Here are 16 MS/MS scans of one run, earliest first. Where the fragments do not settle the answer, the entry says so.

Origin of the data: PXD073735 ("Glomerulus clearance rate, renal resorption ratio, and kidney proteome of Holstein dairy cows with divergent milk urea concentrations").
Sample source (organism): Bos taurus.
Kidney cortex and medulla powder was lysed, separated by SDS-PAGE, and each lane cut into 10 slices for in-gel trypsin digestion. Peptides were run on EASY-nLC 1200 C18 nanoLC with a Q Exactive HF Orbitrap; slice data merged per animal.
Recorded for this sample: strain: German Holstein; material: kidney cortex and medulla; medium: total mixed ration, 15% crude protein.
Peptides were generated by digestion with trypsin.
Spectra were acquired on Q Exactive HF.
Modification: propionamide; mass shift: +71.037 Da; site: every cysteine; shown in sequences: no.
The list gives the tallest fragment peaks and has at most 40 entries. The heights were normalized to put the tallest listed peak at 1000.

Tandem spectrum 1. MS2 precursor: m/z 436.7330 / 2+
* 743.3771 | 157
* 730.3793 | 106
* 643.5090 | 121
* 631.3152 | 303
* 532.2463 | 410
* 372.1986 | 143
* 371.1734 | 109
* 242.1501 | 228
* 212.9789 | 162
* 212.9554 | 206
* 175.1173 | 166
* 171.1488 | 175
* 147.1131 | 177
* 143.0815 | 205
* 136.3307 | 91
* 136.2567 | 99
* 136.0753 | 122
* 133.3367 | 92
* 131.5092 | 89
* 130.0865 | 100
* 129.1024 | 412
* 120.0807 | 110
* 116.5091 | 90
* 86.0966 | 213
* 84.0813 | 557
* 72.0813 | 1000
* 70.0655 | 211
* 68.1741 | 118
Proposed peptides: {"AAVVGENGR": 0.98}
PTMs: none
Theoretical neutral mass: 871.4512 Da
Backbone bonds with an ion: 4 of 8
Source protein: RALY heteroous nuclear ribonucleoprotein (RALY, A0AAA9S4Z0)
Annotation:
  72.0813 immonium V
  143.0815 b2
  175.1173 y1
  242.1501 b3
  532.2463 y5
  631.3152 y6
  730.3793 y7

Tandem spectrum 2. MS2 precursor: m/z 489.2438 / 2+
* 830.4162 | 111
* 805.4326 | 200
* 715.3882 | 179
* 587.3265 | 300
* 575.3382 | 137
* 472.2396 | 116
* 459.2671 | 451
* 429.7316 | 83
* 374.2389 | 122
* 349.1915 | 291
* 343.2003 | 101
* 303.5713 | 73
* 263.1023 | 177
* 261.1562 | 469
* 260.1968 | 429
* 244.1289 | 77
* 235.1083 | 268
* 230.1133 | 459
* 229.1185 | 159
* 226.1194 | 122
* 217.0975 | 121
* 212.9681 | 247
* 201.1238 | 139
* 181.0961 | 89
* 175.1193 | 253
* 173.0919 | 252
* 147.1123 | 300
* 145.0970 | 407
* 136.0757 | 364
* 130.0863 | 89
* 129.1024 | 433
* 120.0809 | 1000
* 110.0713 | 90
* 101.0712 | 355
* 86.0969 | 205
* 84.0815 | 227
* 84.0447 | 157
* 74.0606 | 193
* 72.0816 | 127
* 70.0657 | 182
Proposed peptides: {"FDQQGNLR": 0.99}
PTMs: none
Theoretical neutral mass: 976.4726 Da
Backbone bonds with an ion: 5 of 7
Source protein: Phosphoenolpyruvate carboxykinase, cytosolic [GTP] (PCK1, Q8HYZ4)
Annotation:
  84.0447 immonium Q-NH3
  86.0969 immonium L/I
  101.0712 immonium Q
  120.0809 immonium F
  175.1193 y1
  235.1083 a2
  263.1023 b2
  459.2671 y4
  587.3265 y5
  715.3882 y6
  830.4162 y7

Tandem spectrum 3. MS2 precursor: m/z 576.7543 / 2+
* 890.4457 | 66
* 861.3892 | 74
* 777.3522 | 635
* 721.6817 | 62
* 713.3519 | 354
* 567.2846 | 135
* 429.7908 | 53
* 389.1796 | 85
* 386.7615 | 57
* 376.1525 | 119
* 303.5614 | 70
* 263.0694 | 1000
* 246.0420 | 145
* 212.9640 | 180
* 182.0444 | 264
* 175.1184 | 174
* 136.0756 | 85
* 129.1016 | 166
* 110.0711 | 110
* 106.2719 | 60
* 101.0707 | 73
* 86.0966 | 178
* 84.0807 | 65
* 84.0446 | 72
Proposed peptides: {"DM[Oxidation]IPTEM[Oxidation]QR": 0.90}
PTMs: oxidation on M2 and oxidation on M7
Theoretical neutral mass: 1151.4951 Da
Backbone bonds with an ion: 3 of 8
Source protein: Rho guanine nucleotide exchange factor 1 (ARHGEF1, A0AAA9TE39)
Annotation:
  84.0446 immonium E-H2O
  86.0966 immonium L/I
  101.0707 immonium Q
  175.1184 y1
  263.0694 b2
  376.1525 b3
  389.1796 y6^2
  713.3519 y6-CH4SO
  777.3522 y6
  890.4457 y7

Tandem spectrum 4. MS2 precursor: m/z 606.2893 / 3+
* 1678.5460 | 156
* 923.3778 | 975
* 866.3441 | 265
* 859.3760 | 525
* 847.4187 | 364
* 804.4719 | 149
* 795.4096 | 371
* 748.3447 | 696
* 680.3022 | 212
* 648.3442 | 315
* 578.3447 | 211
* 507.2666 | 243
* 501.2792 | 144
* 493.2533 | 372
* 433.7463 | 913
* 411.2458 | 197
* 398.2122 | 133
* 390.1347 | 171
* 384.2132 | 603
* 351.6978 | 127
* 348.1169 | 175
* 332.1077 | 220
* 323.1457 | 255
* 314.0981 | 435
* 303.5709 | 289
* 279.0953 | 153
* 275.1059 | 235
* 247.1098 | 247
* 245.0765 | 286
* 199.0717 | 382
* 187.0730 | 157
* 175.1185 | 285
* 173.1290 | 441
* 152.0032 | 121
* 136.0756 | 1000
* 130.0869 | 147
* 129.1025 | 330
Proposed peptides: {"RKTDFFVGGEEGM[Oxidation]AEK": 0.90}
PTMs: oxidation on M13
Theoretical neutral mass: 1815.8461 Da
Backbone bonds with an ion: 6 of 15
Source protein: Nuclear migration protein nudC (NUDC, Q17QG2)
Annotation:
  129.1025 y1-H2O
  130.0869 y1-NH3
  398.2122 b6^2
  501.2792 b4
  648.3442 b5
  680.3022 y6
  795.4096 b6
  859.3760 y9-CH4SO
  866.3441 y8
  923.3778 y9

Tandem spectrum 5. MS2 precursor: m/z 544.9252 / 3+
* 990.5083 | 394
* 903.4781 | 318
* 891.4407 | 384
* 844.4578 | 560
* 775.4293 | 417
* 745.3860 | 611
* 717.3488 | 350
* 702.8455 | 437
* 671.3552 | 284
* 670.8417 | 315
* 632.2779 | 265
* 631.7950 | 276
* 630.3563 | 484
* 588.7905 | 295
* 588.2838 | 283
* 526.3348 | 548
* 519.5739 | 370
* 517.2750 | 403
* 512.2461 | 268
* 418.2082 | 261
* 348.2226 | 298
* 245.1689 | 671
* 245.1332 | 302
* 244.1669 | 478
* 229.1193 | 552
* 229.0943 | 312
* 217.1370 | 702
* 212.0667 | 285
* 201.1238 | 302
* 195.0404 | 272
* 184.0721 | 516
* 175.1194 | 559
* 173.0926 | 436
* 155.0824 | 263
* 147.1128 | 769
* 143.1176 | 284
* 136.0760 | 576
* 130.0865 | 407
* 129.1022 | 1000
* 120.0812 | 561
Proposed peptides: {"NNGTAHFLEHM[Oxidation]AFK": 0.90}
PTMs: oxidation on M11
Theoretical neutral mass: 1631.7515 Da
Backbone bonds with an ion: 5 of 13
Source protein: Mitochondrial-processing peptidase subunit beta (PMPCB, Q3SZ71)
Annotation:
  120.0812 immonium F
  129.1022 y1-H2O
  130.0865 y1-NH3
  147.1128 y1
  212.0667 b2-NH3
  229.0943 b2
  512.2461 y4
  588.2838 y9^2
  588.7905 y9^2 iso1
  632.2779 y5-NH3
  670.8417 y12-CH4SO^2
  702.8455 y12^2
  891.4407 y7

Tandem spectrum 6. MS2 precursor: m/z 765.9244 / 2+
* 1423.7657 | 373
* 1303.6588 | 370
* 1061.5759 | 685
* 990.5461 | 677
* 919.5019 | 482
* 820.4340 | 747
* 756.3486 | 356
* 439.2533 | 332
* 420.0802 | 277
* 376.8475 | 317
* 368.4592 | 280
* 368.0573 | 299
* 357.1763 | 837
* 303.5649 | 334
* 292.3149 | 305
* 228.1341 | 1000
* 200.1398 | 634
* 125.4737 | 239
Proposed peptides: {"NLELAAVGGSHVHVK": 0.90}
PTMs: none
Theoretical neutral mass: 1529.8314 Da
Backbone bonds with an ion: 6 of 14
Source protein: Enoyl-[acyl-carrier-protein] reductase, mitochondrial (MECR, Q7YS70)
Annotation:
  200.1398 a2
  228.1341 b2
  357.1763 b3
  820.4340 y8
  919.5019 y9
  990.5461 y10
  1061.5759 y11

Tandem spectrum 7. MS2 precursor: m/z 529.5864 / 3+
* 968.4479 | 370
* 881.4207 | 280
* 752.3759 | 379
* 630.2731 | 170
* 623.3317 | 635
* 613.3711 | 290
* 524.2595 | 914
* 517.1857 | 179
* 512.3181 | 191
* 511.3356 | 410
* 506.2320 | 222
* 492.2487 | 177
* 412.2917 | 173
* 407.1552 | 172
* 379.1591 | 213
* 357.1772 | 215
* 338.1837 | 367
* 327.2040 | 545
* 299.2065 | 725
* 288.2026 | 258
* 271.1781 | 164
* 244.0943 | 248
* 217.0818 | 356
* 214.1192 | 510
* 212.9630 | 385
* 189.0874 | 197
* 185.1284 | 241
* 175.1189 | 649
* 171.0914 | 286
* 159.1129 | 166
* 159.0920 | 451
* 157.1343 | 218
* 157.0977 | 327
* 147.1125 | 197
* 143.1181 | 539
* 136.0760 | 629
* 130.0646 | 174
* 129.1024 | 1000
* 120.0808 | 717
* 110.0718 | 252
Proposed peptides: {"IAGDYVSEEVWYR": 0.99}
PTMs: none
Theoretical neutral mass: 1585.7413 Da
Backbone bonds with an ion: 9 of 12
Annotation:
  136.0760 immonium Y
  157.1343 a2
  159.0920 immonium W
  175.1189 y1
  185.1284 b2
  244.0943 internal-AGD
  338.1837 y2
  357.1772 b4
  407.1552 internal-AGDY
  524.2595 y3
  623.3317 y4
  752.3759 y5
  881.4207 y6
  968.4479 y7

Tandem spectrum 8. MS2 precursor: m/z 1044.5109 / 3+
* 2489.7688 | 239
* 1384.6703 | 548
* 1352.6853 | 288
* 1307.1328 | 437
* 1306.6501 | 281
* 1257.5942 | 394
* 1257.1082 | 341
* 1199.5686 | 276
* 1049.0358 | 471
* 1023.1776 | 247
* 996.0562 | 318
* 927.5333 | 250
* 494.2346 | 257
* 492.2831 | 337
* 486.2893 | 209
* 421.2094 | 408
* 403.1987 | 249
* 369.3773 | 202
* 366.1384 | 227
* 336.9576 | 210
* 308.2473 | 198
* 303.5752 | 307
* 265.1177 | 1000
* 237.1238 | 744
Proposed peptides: {"TYVGVVDGEDEKASPQLMEIM[Oxidation]NHVLGQR": 0.50, "TYVGVVDGEDEKASPQLM[Oxidation]EIMNHVLGQR": 0.40}
Too few site-determining ions to place the modification firmly.
Source protein: Villin-1 (VIL1, Q3SZP7)
Annotation (top candidate):
  237.1238 a2
  265.1177 b2
  403.1987 b4-H2O
  421.2094 b4
  1023.1776 parent-CH4SO^3
  1049.0358 y18^2
  1199.5686 y21^2
  1257.1082 y22^2
  1306.6501 y23^2
  1384.6703 y25^2

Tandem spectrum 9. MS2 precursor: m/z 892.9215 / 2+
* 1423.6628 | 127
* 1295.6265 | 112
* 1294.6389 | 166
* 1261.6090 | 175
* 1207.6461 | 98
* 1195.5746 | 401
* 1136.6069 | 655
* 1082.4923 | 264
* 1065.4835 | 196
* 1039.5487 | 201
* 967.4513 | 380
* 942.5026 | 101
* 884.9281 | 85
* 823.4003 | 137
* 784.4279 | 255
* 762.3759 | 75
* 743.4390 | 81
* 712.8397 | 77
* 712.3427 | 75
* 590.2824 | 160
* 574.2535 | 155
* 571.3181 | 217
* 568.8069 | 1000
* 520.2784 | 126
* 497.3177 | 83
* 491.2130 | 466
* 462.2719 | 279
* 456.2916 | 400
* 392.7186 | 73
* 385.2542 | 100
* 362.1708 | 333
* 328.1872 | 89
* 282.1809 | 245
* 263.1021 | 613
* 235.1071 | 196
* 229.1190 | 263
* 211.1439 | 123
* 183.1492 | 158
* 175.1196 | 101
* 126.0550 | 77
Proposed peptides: {"DFVEVLDGSHDDAPLR": 0.90}
PTMs: none
Theoretical neutral mass: 1783.8377 Da
Backbone bonds with an ion: 11 of 15
Source protein: Cubilin (CUBN, F1MKV7)
Annotation:
  175.1196 y1
  183.1492 internal-PL-CO
  211.1439 internal-PL
  229.1190 internal-VE
  235.1071 a2
  263.1021 b2
  282.1809 internal-APL
  328.1872 internal-VEV
  362.1708 b3
  385.2542 y3
  456.2916 y4
  491.2130 b4
  571.3181 y5
  590.2824 b5
  712.3427 y13^2
  712.8397 y13^2 iso1
  823.4003 y7
  967.4513 y9
  1082.4923 y10
  1195.5746 y11
  1294.6389 y12
  1423.6628 y13

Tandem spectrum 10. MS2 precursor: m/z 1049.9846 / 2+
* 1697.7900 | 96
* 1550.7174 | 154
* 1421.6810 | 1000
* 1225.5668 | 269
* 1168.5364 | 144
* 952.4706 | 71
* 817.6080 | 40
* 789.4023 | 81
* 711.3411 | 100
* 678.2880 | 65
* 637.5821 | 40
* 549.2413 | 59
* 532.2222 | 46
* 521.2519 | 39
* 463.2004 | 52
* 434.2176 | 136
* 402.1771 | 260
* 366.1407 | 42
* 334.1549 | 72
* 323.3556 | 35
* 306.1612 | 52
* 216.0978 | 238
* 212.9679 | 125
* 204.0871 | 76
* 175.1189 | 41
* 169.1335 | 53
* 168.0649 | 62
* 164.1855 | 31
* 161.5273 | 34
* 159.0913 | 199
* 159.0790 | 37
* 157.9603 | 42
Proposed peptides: {"TNWFEPVGSEYQQVMQR": 0.99}
PTMs: none
Theoretical neutral mass: 2097.9578 Da
Backbone bonds with an ion: 10 of 16
Source protein: Dimethylglycine dehydrogenase (DMGDH, F1MDJ6)
Annotation:
  159.0913 immonium W
  175.1189 y1
  216.0978 b2
  306.1612 internal-WF-CO
  334.1549 internal-WF
  402.1771 b3
  434.2176 y3
  463.2004 internal-WFE
  521.2519 a4
  532.2222 b4-NH3
  549.2413 b4
  678.2880 b5
  711.3411 y12^2
  789.4023 y6
  952.4706 y7
  1168.5364 y9
  1225.5668 y10
  1421.6810 y12
  1550.7174 y13
  1697.7900 y14

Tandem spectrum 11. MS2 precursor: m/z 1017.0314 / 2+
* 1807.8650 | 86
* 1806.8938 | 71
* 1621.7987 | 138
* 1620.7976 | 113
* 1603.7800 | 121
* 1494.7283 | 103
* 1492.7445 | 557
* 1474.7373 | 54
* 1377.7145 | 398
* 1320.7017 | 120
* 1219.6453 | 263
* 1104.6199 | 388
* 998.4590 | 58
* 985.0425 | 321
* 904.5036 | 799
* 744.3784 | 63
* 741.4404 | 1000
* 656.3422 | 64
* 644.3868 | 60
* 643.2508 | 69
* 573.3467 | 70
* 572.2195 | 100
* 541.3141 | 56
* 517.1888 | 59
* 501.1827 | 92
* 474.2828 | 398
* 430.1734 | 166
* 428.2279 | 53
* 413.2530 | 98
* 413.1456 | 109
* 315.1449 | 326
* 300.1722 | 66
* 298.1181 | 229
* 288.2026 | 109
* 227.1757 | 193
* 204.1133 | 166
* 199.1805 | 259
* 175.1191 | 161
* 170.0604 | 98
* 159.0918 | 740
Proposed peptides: {"IIWQDGTDSIYPAVWLR": 0.99}
PTMs: none
Theoretical neutral mass: 2032.0418 Da
Backbone bonds with an ion: 14 of 16
Source protein: gamma-butyrobetaine dioxygenase (BBOX1, F1N4U6)
Annotation:
  159.0918 immonium W
  175.1191 y1
  199.1805 a2
  227.1757 b2
  288.2026 y2
  300.1722 internal-IW
  315.1449 internal-WQ
  413.2530 b3
  428.2279 internal-IWQ
  430.1734 internal-WQD
  474.2828 y3
  541.3141 b4
  573.3467 y4
  644.3868 y5
  656.3422 b5
  741.4404 y6
  904.5036 y7
  998.4590 b9-H2O
  1104.6199 y9
  1219.6453 y10
  1320.7017 y11
  1377.7145 y12
  1474.7373 y13-H2O
  1492.7445 y13
  1603.7800 y14-NH3
  1620.7976 y14
  1621.7987 y14 iso1
  1806.8938 y15

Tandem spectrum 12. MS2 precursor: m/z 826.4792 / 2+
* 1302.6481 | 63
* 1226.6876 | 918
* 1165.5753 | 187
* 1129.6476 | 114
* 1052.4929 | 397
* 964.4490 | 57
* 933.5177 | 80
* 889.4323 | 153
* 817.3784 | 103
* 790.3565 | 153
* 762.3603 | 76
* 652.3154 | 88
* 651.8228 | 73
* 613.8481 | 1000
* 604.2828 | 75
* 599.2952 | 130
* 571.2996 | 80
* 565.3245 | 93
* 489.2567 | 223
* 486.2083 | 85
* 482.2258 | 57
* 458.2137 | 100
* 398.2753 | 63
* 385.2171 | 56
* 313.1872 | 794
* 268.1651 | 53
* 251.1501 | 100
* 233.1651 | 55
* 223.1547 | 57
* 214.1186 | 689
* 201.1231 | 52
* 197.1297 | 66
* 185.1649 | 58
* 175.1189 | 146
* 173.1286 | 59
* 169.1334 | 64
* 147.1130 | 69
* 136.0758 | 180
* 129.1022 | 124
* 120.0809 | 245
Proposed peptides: {"VNVIPPVAEAIINFR": 0.90}
PTMs: none
Theoretical neutral mass: 1650.9457 Da
Backbone bonds with an ion: 6 of 14
Source protein: N-fatty-acyl-amino acid synthase/hydrolase PM20D1 (PM20D1, Q2T9M7)
Annotation:
  120.0809 immonium F
  169.1334 internal-PV-CO
  175.1189 y1
  197.1297 internal-PV
  214.1186 b2
  268.1651 internal-PVA
  313.1872 b3
  565.3245 y10^2
  613.8481 y11^2
  933.5177 y8
  1226.6876 y11

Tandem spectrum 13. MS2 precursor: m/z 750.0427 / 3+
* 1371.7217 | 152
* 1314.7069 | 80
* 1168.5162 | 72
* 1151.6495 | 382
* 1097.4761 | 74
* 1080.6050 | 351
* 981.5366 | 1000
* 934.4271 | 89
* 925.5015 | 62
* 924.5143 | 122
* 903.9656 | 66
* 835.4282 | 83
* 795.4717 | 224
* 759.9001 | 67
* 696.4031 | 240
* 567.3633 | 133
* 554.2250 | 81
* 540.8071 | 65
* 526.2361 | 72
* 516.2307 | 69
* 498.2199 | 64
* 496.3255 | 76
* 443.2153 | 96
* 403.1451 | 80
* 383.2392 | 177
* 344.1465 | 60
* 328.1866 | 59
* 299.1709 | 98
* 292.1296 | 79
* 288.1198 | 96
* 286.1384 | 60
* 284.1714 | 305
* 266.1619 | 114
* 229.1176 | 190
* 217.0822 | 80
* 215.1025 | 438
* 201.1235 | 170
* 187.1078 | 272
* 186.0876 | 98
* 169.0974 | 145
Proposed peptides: {"VDLDTADFGYAVGEVEALVHK": 0.99}
PTMs: none
Theoretical neutral mass: 2247.1059 Da
Backbone bonds with an ion: 16 of 20
Source protein: Thiamine-triphosphatase (THTPA, Q8MKF1)
Annotation:
  187.1078 a2
  201.1235 internal-DL-CO
  215.1025 b2
  217.0822 internal-DT
  229.1176 internal-DL
  266.1619 y2-H2O
  284.1714 y2
  286.1384 internal-VGE
  288.1198 internal-DTA
  292.1296 internal-GYA
  328.1866 b3
  344.1465 internal-DLD
  383.2392 y3
  403.1451 internal-DTAD
  443.2153 b4
  496.3255 y4
  540.8071 y10^2
  567.3633 y5
  696.4031 y6
  759.9001 y14^2
  795.4717 y7
  924.5143 y8
  981.5366 y9
  1080.6050 y10
  1097.4761 b10
  1151.6495 y11
  1168.5162 b11
  1314.7069 y12
  1371.7217 y13

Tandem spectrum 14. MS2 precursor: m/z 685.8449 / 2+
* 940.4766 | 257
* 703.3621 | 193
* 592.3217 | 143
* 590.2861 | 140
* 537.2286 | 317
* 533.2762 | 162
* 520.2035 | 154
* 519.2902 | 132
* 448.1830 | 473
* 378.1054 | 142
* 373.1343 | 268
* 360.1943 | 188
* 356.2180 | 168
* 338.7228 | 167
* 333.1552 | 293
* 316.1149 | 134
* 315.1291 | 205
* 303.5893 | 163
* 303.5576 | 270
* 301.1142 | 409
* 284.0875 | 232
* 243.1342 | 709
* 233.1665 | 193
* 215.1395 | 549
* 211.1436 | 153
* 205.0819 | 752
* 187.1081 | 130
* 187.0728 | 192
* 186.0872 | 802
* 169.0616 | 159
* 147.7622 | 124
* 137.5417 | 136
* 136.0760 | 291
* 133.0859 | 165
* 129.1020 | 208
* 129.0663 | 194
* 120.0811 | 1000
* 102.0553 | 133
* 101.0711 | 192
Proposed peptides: {"LELTTYLFGQDA": 0.90}
PTMs: none
Theoretical neutral mass: 1369.6765 Da
Backbone bonds with an ion: 4 of 11
Source protein: Sigma non-opioid intracellular receptor 1 (SIGMAR1, Q58DH7)
Annotation:
  101.0711 immonium Q
  102.0553 immonium E
  120.0811 immonium F
  136.0760 immonium Y
  186.0872 internal-GQ
  187.0728 y2-H2O
  205.0819 y2
  215.1395 a2
  243.1342 b2
  301.1142 internal-GQD
  315.1291 y3-H2O
  316.1149 y3-NH3
  333.1552 internal-FGQ
  356.2180 b3
  373.1343 y4-NH3
  448.1830 internal-FGQD
  520.2035 y5-NH3
  537.2286 y5
  703.3621 b6-H2O

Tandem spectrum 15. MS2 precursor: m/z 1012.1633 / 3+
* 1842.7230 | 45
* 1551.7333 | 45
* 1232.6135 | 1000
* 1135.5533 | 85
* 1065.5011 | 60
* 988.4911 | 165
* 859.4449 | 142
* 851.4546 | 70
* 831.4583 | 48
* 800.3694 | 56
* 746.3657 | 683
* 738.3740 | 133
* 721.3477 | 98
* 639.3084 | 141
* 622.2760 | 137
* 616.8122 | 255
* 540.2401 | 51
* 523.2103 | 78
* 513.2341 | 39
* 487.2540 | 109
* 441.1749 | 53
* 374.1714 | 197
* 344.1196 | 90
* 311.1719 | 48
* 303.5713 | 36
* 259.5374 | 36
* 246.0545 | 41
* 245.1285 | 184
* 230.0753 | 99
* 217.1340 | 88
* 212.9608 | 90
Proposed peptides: {"DNNPVVVLENELM[Oxidation]YGVPFELPSEAQSK": 0.90}
PTMs: oxidation on M13
Theoretical neutral mass: 3033.4641 Da
Backbone bonds with an ion: 12 of 26
Source protein: Pyruvate dehydrogenase E1 component subunit beta, mitochondrial (PDHB, P11966)
Annotation:
  217.1340 internal-PF-CO
  230.0753 b2
  245.1285 internal-PF
  311.1719 internal-NPV
  344.1196 b3
  374.1714 internal-PFE
  441.1749 b4
  487.2540 internal-PFEL
  523.2103 b5-NH3
  540.2401 b5
  616.8122 y11^2
  622.2760 b6-NH3
  639.3084 b6
  721.3477 b7-NH3
  738.3740 b7
  746.3657 y7
  851.4546 b8
  859.4449 y8
  988.4911 y9
  1135.5533 y10
  1232.6135 y11

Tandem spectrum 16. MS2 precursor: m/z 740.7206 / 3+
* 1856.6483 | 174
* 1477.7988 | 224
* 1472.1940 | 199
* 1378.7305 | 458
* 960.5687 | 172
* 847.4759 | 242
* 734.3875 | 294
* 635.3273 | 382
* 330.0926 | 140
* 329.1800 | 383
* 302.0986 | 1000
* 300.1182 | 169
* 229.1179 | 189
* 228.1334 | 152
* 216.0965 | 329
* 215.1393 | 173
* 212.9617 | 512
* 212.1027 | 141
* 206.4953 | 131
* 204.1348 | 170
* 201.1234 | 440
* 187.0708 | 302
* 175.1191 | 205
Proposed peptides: {"ADDITNLVTDTTLLVHFFGK": 0.90}
PTMs: none
Theoretical neutral mass: 2219.1474 Da
Backbone bonds with an ion: 9 of 19
Source protein: Mitochondrial calcium uptake family member 3 (MICU3, F1MHU1)
Annotation:
  187.0708 b2
  201.1234 internal-VT
  204.1348 y2
  215.1393 internal-IT
  216.0965 internal-TN
  228.1334 internal-NL
  229.1179 internal-DI
  302.0986 b3
  329.1800 internal-ITN
  635.3273 y5
  734.3875 y6
  847.4759 y7
  960.5687 y8
  1378.7305 y12
  1477.7988 y13